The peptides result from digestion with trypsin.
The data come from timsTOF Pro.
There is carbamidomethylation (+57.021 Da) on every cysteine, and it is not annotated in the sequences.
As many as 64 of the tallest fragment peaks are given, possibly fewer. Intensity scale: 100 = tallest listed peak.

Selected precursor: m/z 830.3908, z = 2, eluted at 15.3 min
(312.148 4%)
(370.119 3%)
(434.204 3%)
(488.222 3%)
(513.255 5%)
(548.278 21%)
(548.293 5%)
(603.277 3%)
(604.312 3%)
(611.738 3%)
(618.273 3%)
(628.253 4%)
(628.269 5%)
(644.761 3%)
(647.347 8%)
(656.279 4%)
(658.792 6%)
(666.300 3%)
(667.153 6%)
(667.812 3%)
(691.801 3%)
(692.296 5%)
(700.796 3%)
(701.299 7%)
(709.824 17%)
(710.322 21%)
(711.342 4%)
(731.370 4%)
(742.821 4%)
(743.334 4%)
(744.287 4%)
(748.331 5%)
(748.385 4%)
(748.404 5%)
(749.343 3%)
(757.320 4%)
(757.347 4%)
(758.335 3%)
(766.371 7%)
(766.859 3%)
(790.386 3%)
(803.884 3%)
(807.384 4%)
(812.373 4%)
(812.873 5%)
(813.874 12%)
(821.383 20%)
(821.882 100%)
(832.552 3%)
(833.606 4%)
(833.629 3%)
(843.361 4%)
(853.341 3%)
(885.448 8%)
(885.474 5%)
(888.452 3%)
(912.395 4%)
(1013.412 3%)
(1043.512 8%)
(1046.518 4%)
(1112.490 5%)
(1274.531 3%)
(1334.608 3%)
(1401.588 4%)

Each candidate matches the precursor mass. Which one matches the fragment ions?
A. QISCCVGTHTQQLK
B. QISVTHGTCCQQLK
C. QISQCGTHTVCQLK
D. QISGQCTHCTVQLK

Answer: C
Matched b and y ions stand at 5 for A, 5 for B, 11 for C and 8 for D.

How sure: very high
Identified fragments: 548.293 (y4), 647.347 (y5), 748.404 (y6), 885.448 (y7), 1043.512 (y9), 666.300 (y11(2+)), 709.824 (y12(2+)), 766.371 (y13(2+)), 912.395 (b8), 1112.490 (b10), 700.796 (b12(2+)), 757.347 (b13(2+)), 731.370 (y6-17), 513.255 (y9-18(2+)), 1401.588 (y12-17), 701.299 (y12-17(2+)), 312.148 (b3-17), 656.279 (b6-18), 757.320 (b7-18), 628.269 (b11-17(2+)), 691.801 (b12-18(2+)), 692.296 (b12-17(2+)), 748.331 (b13-18(2+)), 821.383 (parent-18(2+)), 821.882 (parent-17(2+)), 710.322 (y12(2+)+i)